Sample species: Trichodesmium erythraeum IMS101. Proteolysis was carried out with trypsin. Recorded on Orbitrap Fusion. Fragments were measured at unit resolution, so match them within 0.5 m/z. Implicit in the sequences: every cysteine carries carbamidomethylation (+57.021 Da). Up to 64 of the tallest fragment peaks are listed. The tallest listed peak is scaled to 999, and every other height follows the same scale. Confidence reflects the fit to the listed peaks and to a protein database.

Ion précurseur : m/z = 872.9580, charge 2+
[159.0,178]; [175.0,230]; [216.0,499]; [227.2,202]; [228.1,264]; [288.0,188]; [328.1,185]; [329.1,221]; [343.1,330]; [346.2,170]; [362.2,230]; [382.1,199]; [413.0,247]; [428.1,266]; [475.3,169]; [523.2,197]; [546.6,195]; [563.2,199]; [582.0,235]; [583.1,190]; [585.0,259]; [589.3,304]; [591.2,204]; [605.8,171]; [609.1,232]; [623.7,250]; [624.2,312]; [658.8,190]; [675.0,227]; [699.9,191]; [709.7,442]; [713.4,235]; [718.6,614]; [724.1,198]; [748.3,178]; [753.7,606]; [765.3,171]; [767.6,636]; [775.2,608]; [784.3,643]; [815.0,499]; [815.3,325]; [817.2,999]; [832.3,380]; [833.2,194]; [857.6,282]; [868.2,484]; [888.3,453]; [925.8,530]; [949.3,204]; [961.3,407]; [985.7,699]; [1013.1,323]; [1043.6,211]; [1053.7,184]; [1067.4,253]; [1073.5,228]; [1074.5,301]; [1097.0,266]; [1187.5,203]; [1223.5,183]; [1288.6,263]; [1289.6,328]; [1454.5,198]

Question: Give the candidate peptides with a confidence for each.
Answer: SQLQTLLEQDNLSGAK [high, 99%]

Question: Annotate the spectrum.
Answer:
784.3: b7
216.0: b2
961.3: y9
832.3: y8
589.3: y6
1074.5: y10
1288.6: y12
362.2: y4
329.1: b3
1187.5: y11
833.2: y8 isotope
699.9: y13-H2O 2+
765.3: y14 2+
475.3: y5

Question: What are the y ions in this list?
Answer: y4, y5, y6, y8, y9, y10, y11, y12 and y14.